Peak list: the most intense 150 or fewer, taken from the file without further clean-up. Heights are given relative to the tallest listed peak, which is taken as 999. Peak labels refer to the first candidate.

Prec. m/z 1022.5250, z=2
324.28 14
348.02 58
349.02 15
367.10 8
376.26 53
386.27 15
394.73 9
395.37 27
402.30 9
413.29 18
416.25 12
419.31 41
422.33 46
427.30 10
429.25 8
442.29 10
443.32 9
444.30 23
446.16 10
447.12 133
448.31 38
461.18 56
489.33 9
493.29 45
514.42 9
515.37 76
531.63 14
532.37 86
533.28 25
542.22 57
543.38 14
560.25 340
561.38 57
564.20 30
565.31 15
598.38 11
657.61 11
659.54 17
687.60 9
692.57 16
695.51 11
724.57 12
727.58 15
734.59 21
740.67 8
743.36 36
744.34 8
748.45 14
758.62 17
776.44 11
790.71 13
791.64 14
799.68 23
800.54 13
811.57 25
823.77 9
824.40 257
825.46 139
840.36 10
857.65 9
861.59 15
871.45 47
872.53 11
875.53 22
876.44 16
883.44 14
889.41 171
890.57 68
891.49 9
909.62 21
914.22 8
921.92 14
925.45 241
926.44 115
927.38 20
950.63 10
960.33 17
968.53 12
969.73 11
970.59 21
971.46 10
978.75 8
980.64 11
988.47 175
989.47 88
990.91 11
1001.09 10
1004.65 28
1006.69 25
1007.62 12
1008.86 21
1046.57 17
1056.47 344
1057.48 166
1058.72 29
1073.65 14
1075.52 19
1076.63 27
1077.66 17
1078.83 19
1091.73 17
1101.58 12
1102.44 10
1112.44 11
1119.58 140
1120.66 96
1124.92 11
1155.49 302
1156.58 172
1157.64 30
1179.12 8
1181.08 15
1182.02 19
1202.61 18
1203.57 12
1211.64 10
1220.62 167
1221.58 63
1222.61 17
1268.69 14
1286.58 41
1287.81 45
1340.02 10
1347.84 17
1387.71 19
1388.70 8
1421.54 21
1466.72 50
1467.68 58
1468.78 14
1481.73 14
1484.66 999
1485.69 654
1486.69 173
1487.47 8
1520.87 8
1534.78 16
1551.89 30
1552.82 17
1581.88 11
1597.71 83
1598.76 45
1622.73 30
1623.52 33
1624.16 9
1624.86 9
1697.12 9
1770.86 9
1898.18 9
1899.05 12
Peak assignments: 422.33: y(3), 493.29: y(4), 564.20: y(5), 824.40: y(7), 925.45: y(8), 1056.47: y(9), 1155.49: y(10), 1286.58: y(11), 1484.66: y(13), 1597.71: y(14), 348.02: b(3), 447.12: b(4), 560.25: b(5), 889.41: b(8), 988.47: b(9), 1119.58: b(10), 1220.62: b(11), 1551.89: b(14), 1622.73: b(15), 1466.72: y(13)-H2O, 1467.68: y(13)-NH3, 542.22: b(5)-H2O, 871.45: b(8)-H2O, 970.59: b(9)-H2O, 419.31: a(4), 532.37: a(5), 448.31: b(4) M+1, 543.38: b(5)-H2O M+1, 561.38: b(5) M+1, 565.31: y(5) M+1, 825.46: y(7) M+1, 872.53: b(8)-H2O M+1, 890.57: b(8) M+1, 926.44: y(8) M+1, 971.46: b(9)-H2O M+1, 989.47: b(9) M+1, 1057.48: y(9) M+1, 1120.66: b(10) M+1, 1156.58: y(10) M+1, 1221.58: b(11) M+1, 1468.78: y(13)-NH3 M+1, 1485.69: y(13) M+1, 1552.82: b(14) M+1, 1598.76: y(14) M+1
Peptide candidates:
  AFEVLPTMVMTPYAAFQK [99%]
Calculated monoisotopic mass: 2043.0209 Da
Intensity explained: 75%
From protein: Inducible lysine decarboxylase (cadA, P0A9H4)
Species: Escherichia coli
Residues whose order the peaks leave open: A1-E3, P6-T7, P12-Y13, F16-K18

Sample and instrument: The origin of the sample is Escherichia coli. The proteins were cleaved with trypsin. Instrument: LTQ Orbitrap Elite (fragmentation by CID). Fragment masses are of low resolution, good to about 0.5 m/z.